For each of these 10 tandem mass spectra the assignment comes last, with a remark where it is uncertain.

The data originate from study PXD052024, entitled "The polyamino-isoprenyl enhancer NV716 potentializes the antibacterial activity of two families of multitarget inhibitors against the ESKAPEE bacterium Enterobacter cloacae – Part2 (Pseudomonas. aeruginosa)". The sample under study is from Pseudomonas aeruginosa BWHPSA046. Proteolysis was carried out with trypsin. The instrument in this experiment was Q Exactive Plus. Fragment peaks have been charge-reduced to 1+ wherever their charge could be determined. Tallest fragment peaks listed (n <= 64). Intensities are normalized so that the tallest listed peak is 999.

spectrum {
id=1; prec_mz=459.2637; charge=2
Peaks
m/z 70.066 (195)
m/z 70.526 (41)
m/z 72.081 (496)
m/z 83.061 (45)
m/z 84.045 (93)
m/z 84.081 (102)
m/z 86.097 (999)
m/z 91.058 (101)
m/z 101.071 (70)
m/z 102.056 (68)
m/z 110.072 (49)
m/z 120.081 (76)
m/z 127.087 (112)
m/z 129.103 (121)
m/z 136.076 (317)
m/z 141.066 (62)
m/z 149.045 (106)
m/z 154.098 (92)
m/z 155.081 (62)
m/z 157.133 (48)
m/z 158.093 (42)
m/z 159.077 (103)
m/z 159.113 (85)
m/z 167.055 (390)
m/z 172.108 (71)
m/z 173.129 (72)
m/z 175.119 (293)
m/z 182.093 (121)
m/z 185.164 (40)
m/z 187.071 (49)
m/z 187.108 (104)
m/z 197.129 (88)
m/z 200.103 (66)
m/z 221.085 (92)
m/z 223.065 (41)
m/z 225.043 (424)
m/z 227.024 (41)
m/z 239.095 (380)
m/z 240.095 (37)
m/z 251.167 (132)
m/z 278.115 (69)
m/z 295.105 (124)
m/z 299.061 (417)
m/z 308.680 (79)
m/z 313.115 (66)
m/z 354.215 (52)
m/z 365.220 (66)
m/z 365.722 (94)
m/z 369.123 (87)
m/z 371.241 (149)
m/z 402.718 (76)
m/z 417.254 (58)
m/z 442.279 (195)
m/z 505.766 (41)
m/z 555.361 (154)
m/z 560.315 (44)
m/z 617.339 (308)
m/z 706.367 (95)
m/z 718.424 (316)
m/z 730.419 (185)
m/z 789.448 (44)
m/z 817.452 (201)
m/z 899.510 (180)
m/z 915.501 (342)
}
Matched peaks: 70.066 [immonium P]; 72.081 [immonium V]; 84.045 [immonium Q-NH3]; 86.097 [immonium L/I]; 101.071 [a1]; 136.076 [immonium Y]; 158.093 [y1-NH3]; 172.108 [a2]; 175.119 [y1]; 182.093 [b2-H2O]; 200.103 [b2]; 354.215 [y3-NH3]; 371.241 [y3]; 442.279 [y4]; 555.361 [y5]; 718.424 [y6]
Proposed sequence: QAYLAPVR (prob. 99%)
PTMs: none
Chemical formula: C42H68N12O11
Monoisotopic mass: 916.5131 Da
Matched intensity: 39%
Bonds covered: 5 of 7
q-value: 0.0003
Taxon: Pseudomonas aeruginosa
Measured neutral mass: 916.513 Da

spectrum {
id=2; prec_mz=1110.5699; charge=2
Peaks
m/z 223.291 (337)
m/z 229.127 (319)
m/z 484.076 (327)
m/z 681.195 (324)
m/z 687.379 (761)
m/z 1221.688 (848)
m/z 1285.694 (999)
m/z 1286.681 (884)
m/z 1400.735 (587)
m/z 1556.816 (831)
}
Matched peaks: 687.379 [y7]; 1221.688 [y13-CH4SO]; 1285.694 [y13]; 1400.735 [y14]; 1556.816 [y16]
Proposed sequence: IASYASAGVDPAIM(ox)GIGPVSATR (prob. 60%)
Measured neutral mass: 2219.125 Da

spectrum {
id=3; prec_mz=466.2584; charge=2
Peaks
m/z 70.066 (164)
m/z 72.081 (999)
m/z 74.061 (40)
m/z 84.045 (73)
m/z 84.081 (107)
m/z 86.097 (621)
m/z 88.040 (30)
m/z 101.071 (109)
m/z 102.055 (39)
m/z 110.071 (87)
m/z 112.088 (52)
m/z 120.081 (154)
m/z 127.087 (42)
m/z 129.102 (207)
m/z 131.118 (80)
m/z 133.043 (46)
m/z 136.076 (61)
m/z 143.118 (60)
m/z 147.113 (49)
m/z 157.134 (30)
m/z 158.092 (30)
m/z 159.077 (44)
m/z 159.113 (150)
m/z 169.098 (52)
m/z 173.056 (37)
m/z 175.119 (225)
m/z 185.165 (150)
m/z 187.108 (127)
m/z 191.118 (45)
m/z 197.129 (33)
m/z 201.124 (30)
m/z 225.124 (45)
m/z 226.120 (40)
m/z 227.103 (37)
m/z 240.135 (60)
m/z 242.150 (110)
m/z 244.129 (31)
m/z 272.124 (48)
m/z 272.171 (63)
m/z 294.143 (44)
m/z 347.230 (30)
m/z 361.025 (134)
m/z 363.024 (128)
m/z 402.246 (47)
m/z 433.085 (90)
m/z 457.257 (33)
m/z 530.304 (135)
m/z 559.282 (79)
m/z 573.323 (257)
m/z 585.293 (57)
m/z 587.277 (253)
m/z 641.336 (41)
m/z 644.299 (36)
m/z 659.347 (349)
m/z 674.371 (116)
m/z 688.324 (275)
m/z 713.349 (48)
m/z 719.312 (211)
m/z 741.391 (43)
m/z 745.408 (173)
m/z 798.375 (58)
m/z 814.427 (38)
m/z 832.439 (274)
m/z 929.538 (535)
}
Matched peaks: 70.066 [immonium P]; 72.081 [immonium V]; 74.061 [immonium T]; 84.045 [immonium E-H2O]; 84.081 [immonium K-NH3]; 102.055 [immonium E]; 129.102 [y1-H2O]; 147.113 [y1]; 159.113 [a2]; 169.098 [b2-H2O]; 187.108 [b2]; 240.135 [b3-H2O]; 347.230 [y3]; 457.257 [precursor-H2O++]; 573.323 [y5]; 585.293 [b6]; 674.371 [y6]; 745.408 [y7]; 814.427 [y8-H2O]; 832.439 [y8]
Proposed sequence: VSATPETVK (prob. 99%)
PTMs: none
Chemical formula: C40H70N10O15
Monoisotopic mass: 930.5022 Da
Matched intensity: 39%
Bonds covered: 6 of 8
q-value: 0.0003
Measured neutral mass: 930.502 Da

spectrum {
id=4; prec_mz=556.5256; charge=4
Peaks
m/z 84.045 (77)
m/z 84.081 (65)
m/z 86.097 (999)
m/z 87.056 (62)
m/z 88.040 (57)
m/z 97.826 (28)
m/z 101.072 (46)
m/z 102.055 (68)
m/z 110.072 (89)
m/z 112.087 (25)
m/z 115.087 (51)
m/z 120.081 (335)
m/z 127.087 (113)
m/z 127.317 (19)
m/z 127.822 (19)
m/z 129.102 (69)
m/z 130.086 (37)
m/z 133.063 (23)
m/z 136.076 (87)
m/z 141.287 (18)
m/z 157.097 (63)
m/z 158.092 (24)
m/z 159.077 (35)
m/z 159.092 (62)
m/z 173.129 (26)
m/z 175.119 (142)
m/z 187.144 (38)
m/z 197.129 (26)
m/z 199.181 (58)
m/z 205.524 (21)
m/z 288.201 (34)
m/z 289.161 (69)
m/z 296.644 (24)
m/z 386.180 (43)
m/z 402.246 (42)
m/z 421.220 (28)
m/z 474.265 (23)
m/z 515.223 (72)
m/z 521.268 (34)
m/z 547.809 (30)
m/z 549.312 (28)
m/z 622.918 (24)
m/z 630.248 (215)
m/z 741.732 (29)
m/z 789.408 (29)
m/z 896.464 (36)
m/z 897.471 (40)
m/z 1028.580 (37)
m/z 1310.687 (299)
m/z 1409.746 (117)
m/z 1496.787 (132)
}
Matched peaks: 84.045 [immonium E-H2O]; 86.097 [immonium L/I]; 87.056 [immonium N]; 88.040 [immonium D]; 102.055 [immonium E]; 112.087 [immonium R-NH3]; 120.081 [immonium F]; 158.092 [y1-NH3]; 175.119 [y1]; 289.161 [y3]; 386.180 [b3]; 402.246 [y4]; 515.223 [b4]; 547.809 [y9++]; 549.312 [y5]; 630.248 [b5]; 1310.687 [y11]; 1409.746 [y12]; 1496.787 [y13]
Proposed sequence: RNDEDPSVTDRFELFIGGR (prob. 99%)
PTMs: none
Chemical formula: C95H147N29O33
Monoisotopic mass: 2222.0716 Da
Matched intensity: 68%
Bonds covered: 11 of 18
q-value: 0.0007
Taxon: Pseudomonas aeruginosa
Measured neutral mass: 2222.073 Da

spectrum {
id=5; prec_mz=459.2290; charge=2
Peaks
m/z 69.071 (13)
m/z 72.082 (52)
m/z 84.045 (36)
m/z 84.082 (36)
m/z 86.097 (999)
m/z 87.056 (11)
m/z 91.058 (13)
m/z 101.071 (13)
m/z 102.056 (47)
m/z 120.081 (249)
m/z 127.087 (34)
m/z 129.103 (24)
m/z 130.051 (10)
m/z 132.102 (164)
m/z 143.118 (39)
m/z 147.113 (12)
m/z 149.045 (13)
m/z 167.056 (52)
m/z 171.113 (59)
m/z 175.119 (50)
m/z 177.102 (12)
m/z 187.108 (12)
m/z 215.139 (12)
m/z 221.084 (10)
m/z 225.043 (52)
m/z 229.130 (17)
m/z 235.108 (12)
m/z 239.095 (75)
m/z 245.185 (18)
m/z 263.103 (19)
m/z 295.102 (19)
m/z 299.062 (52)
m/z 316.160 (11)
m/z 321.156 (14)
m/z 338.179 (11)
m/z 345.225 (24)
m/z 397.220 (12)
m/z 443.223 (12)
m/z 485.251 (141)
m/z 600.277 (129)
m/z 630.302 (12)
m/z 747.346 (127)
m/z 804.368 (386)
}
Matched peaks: 86.097 [immonium L/I]; 120.081 [immonium F]; 143.118 [a2]; 171.113 [b2]; 175.119 [y1]; 235.108 [FD-CO internal]; 263.103 [FD internal]; 321.156 [y2-NH3]; 338.179 [y2]; 485.251 [y3]; 600.277 [y4]; 747.346 [y5]; 804.368 [y6]
Proposed sequence: LGFDFYR (prob. 99%)
PTMs: none
Chemical formula: C45H60N10O11
Monoisotopic mass: 916.4443 Da
Matched intensity: 72%
Bonds covered: 6 of 6
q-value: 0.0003
Measured neutral mass: 916.443 Da

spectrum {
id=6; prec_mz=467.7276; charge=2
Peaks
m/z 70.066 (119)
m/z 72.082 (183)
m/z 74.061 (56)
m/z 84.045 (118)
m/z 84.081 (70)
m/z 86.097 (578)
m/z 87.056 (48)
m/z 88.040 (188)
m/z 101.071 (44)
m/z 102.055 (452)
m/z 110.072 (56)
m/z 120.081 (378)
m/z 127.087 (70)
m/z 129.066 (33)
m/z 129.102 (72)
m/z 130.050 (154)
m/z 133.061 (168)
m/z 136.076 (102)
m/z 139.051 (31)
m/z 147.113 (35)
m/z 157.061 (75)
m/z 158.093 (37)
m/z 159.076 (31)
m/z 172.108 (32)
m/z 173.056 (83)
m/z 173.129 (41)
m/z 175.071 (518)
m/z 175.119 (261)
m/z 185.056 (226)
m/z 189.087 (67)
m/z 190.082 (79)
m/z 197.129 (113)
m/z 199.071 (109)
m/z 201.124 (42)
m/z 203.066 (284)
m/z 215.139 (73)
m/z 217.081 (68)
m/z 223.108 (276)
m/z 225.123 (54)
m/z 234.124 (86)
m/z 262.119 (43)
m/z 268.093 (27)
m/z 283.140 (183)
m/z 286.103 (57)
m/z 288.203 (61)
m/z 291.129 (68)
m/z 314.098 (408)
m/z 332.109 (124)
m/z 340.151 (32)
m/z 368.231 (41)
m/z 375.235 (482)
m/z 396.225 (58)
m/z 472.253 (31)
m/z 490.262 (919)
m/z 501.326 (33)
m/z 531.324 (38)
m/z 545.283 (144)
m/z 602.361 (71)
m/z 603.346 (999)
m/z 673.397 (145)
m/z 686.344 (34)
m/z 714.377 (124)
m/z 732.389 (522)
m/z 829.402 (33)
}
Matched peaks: 84.045 [immonium E-H2O]; 86.097 [immonium L/I]; 88.040 [a1]; 102.055 [immonium E]; 158.093 [y1-NH3]; 173.129 [SL-CO internal]; 175.071 [a2]; 175.119 [y1]; 185.056 [b2-H2O]; 189.087 [SE-CO internal]; 199.071 [SE-H2O internal]; 201.124 [SL internal]; 203.066 [b2]; 217.081 [SE internal]; 288.203 [y2]; 314.098 [b3-H2O]; 332.109 [b3]; 375.235 [y3]; 472.253 [y4-H2O]; 490.262 [y4]; 603.346 [y5]; 714.377 [y6-H2O]; 732.389 [y6]
Proposed sequence: DSELDSLR (prob. 99%)
PTMs: none
Chemical formula: C37H63N11O17
Monoisotopic mass: 933.4403 Da
Matched intensity: 65%
Bonds covered: 6 of 7
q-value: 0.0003
Taxon: Pseudomonas aeruginosa
Measured neutral mass: 933.441 Da

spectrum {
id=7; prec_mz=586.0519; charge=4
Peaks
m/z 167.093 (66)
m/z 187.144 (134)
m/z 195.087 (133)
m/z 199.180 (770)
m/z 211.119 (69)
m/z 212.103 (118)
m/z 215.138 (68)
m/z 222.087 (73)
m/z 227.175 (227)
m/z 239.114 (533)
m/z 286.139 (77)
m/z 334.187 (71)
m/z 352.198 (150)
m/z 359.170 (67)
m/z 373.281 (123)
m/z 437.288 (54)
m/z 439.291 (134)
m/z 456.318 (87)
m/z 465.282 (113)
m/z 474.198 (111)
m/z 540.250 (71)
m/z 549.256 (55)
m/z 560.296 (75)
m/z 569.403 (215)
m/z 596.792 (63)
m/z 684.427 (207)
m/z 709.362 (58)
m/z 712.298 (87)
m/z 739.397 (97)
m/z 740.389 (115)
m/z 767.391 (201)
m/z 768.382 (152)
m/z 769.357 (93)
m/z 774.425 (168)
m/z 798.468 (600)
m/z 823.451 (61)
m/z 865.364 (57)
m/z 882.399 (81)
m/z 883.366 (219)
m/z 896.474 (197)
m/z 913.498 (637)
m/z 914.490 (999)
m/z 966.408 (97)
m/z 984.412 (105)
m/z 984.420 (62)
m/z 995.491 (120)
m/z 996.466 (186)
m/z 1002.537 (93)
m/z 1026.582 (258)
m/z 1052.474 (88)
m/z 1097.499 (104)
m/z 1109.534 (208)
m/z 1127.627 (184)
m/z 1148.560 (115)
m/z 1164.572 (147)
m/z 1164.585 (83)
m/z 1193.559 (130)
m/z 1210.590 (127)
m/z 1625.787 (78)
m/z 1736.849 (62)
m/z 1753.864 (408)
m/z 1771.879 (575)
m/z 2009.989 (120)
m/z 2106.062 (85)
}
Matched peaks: no ion series assigned
Proposed sequence: no peptide assigned
Measured neutral mass: 2340.178 Da

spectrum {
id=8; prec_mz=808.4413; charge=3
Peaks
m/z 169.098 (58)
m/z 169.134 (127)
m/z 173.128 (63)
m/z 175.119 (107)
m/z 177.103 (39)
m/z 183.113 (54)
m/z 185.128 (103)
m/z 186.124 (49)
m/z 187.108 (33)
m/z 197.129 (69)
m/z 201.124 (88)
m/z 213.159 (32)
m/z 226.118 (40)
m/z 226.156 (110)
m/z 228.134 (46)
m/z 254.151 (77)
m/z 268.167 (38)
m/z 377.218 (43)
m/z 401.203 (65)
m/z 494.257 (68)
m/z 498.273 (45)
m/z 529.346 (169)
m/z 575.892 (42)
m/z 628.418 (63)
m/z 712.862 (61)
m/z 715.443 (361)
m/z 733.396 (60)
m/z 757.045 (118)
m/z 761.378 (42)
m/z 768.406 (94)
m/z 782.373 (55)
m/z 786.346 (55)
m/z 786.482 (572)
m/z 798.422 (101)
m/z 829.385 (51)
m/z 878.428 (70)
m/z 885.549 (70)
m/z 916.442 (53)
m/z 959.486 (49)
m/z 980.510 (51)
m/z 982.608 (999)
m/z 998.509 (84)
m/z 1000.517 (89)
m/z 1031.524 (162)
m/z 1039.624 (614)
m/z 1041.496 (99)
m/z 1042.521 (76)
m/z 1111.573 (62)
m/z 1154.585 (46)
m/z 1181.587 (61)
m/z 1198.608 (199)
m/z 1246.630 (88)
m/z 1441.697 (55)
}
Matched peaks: 169.098 [AP internal]; 169.134 [PV-CO internal]; 173.128 [a2]; 175.119 [y1]; 183.113 [b2-H2O]; 185.128 [AL internal]; 187.108 [SV internal]; 197.129 [PV internal]; 201.124 [b2]; 213.159 [LV internal]; 226.118 [PAG internal]; 226.156 [PK internal]; 254.151 [GPV internal]; 268.167 [PVA internal]; 401.203 [b4]; 529.346 [y5]; 628.418 [y6]; 715.443 [y7]; 761.378 [b15-NH3++]; 786.482 [y8]; 885.549 [y9]; 982.608 [y10]; 1031.524 [b21-NH3++]; 1039.624 [y11]; 1111.573 [b11]; 1181.587 [b12-NH3]; 1198.608 [b12]; 1441.697 [b14]
Proposed sequence: LSEAPKPYPAGSWGPVASVALVAR (prob. 99%)
PTMs: none
Chemical formula: C112H175N29O31
Monoisotopic mass: 2422.3009 Da
Matched intensity: 73%
Bonds covered: 12 of 23
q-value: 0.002
Taxon: Pseudomonas aeruginosa
Measured neutral mass: 2422.302 Da

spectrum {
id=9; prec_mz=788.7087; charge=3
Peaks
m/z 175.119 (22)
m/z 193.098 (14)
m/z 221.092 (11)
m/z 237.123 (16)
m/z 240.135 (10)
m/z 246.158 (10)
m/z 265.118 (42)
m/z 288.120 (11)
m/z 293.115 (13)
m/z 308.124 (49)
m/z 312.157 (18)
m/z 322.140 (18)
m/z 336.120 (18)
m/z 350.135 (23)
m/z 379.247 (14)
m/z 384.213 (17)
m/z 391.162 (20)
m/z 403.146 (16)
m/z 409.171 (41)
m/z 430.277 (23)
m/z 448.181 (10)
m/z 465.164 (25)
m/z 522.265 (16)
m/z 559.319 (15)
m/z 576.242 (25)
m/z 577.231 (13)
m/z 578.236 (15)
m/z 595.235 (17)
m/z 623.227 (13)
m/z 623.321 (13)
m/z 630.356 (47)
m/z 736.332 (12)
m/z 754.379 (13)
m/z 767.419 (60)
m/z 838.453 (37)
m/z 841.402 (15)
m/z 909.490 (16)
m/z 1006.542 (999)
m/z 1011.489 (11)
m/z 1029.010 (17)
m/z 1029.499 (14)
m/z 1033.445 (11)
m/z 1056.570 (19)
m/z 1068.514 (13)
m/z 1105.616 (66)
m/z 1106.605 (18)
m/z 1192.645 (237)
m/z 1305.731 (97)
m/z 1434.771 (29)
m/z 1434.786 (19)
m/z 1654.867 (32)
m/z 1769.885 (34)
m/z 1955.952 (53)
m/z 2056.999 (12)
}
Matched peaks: 175.119 [y1]; 193.098 [GY-CO internal]; 221.092 [GY internal]; 237.123 [YT-CO internal]; 240.135 [PAA internal]; 246.158 [y2]; 265.118 [YT internal]; 288.120 [TGE internal]; 293.115 [YE internal]; 308.124 [b3]; 322.140 [GYT internal]; 336.120 [DGY internal]; 350.135 [GYE internal]; 384.213 [y7++]; 391.162 [b4-H2O]; 403.146 [TGED internal]; 409.171 [b4]; 430.277 [y4]; 448.181 [b5-H2O]; 465.164 [EDGY internal]; 559.319 [y5]; 577.231 [b6-H2O]; 595.235 [b6]; 630.356 [y6]; 767.419 [y7]; 838.453 [y8]; 909.490 [y9]; 1006.542 [y10]; 1029.010 [y20++]; 1105.616 [y11]; 1192.645 [y12]; 1305.731 [y13]; 1434.771 [y14]; 1654.867 [y16]; 1769.885 [y17]; 1955.952 [y19]; 2056.999 [y20]
Proposed sequence: SGYTGEDGYEISVPAAHAEALAR (prob. 99%)
PTMs: none
Chemical formula: C102H154N28O37
Monoisotopic mass: 2363.1030 Da
Matched intensity: 89%
Bonds covered: 17 of 22
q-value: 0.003
Taxon: Pseudomonas aeruginosa
Measured neutral mass: 2363.104 Da

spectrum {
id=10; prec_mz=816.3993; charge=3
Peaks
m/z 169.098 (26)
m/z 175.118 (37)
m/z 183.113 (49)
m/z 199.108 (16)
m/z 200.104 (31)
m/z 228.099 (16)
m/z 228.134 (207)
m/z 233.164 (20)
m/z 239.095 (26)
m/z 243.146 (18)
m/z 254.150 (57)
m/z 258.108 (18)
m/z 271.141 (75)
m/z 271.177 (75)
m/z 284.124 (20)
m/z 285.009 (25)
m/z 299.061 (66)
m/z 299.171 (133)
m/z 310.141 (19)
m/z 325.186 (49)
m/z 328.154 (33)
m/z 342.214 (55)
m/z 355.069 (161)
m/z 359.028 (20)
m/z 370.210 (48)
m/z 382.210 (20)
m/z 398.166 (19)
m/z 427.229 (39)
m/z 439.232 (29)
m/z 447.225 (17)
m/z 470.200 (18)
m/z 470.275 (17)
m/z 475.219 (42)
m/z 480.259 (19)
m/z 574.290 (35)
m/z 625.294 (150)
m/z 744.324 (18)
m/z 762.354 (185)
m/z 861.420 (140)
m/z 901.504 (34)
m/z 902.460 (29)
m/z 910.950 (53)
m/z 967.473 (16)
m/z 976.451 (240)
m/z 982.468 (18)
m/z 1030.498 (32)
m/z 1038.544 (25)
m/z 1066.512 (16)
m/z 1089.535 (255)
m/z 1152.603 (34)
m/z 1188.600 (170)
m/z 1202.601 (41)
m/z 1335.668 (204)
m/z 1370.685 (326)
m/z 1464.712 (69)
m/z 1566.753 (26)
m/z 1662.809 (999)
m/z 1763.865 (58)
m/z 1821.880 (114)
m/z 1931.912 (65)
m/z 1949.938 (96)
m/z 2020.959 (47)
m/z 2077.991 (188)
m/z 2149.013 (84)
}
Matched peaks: 175.118 [y1]; 199.108 [TP internal]; 200.104 [AAG internal]; 228.134 [b3]; 258.108 [GAE internal]; 271.141 [AAAG internal]; 271.177 [a4]; 299.171 [b4]; 342.214 [a5]; 370.210 [b5]; 427.229 [b6]; 439.232 [y3]; 475.219 [PTEF internal]; 480.259 [b7-H2O]; 574.290 [PTEFV internal]; 625.294 [y5]; 762.354 [y6]; 861.420 [y7]; 910.950 [y16++]; 976.451 [y8]; 1030.498 [y19-H2O++]; 1066.512 [y20-NH3++]; 1089.535 [y9]; 1188.600 [y10]; 1335.668 [y11]; 1464.712 [y12]; 1662.809 [y14]; 1763.865 [y15]; 1931.912 [y17-H2O]; 1949.938 [y17]; 2020.959 [y18]; 2077.991 [y19]; 2149.013 [y20]
Proposed sequence: GVAAAGAEGTPTEFVIDVHGETYR (prob. 99%)
PTMs: none
Chemical formula: C107H163N29O37
Monoisotopic mass: 2446.1765 Da
Matched intensity: 74%
Bonds covered: 18 of 23
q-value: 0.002
Measured neutral mass: 2446.176 Da